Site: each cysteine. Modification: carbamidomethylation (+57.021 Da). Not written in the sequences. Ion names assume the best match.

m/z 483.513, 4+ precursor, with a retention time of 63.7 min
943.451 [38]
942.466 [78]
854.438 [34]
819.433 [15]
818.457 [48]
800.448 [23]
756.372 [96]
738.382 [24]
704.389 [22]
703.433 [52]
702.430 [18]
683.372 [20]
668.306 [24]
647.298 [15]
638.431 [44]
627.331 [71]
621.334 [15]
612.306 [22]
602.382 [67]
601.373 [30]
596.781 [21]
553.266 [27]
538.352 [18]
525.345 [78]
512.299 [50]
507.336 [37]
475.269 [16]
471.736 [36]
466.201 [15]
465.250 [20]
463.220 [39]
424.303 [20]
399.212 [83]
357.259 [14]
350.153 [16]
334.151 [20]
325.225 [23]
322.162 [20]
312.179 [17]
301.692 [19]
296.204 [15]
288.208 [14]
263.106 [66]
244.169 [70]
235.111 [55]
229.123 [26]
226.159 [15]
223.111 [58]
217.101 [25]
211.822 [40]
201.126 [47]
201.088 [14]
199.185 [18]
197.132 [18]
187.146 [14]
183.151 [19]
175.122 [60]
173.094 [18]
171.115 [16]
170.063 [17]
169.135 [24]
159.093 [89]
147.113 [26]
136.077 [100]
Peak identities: 136.077 is imm. Y; 756.372 is y6; 159.093 is imm. W; 399.212 is y3; 525.345 is b5; 942.466 is y7; 627.331 is y5; 175.122 is y1; 512.299 is y4; 638.431 is b6; 463.220 is y7-17^2; 507.336 is b5-18; 471.736 is y7^2; 553.266 is y8^2; 325.225 is b3; 596.781 is y9^2; 424.303 is b4; 312.179 is y2; 647.298 is y10^2; 226.159 is b2
Candidate sequences:
1. KPVVTLTSYWEDISHR, very high
Mods: none
Elemental formula: C88H135N23O26
Share of listed intensity explained: 45%
From protein: Myoferlin (MYOF, Q9NZM1)
Position in protein: 638-653
Organism: Homo sapiens
Residues the ladder does not order: K1-P2

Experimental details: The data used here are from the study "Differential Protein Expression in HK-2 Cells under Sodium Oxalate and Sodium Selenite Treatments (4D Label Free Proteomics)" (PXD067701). Origin (species): Homo sapiens. Experimental condition: strain: HK-2; material: cells. Proteolysis was carried out with trypsin. Measured on Q Exactive (HCD).